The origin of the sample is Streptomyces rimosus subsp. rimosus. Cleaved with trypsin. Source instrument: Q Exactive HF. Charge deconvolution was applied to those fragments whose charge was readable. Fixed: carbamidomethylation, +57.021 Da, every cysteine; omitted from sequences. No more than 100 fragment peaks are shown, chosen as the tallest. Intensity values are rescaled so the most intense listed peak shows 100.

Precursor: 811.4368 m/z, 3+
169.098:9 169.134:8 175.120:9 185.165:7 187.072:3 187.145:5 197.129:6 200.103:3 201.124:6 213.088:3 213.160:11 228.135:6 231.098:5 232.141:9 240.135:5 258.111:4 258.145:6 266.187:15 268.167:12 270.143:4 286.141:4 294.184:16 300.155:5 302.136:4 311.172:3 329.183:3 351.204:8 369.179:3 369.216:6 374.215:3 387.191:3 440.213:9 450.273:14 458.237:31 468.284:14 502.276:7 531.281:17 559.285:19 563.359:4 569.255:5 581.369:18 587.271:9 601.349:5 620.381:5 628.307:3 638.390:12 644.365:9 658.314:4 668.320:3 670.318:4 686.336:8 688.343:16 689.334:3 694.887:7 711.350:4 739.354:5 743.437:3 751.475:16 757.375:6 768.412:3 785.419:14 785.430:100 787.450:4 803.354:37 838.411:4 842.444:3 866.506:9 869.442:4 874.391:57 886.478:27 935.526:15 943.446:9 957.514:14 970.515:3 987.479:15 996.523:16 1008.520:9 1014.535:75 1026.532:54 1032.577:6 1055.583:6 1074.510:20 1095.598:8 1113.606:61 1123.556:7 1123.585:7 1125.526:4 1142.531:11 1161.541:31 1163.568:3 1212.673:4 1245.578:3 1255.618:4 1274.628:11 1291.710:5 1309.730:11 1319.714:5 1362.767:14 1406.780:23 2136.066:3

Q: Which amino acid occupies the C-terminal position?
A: Arginine, i.e. R.

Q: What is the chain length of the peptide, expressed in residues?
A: 25 residues.

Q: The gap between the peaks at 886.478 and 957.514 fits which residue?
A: Gap of 71.036 observed, consistent with residue mass 71.037 for alanine (A).

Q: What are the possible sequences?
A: PAVTVLGIDCPPVVGATPSVQAGAR
Assignment confidence: almost certain, 99%

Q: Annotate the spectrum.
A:
785.430  y8+
1014.535  y11+
1113.606  y12+
1026.532  b10+
886.478  y9+
1406.780  y15+
581.369  b6+
996.523  y11-H2O+
751.475  b8+
294.184  int(PPV)
957.514  y10+
468.284  b5+
450.273  b5-H2O+
268.167  b3+
638.390  b7+
1309.730  y14+
213.160  int(VL)
175.120  y1+
866.506  b9+
169.098  b2+
1008.520  b10-H2O+
351.204  b4-H2O+
169.134  int(PV-CO)
1095.598  y12-H2O+
1123.585  b11+
185.165  int(VL-CO)
694.887  y15-H2O++
502.276  y5+
369.216  b4+
228.135  int(VQ)
201.124  int(VT)
197.129  int(PV)
620.381  b7-H2O+
1319.714  b13+
1291.710  y14-H2O+
601.349  y6+
563.359  b6-H2O+
1212.673  y13+
286.141  int(GID)
374.215  y4+
329.183  int(VGAT)
200.103  int(QA)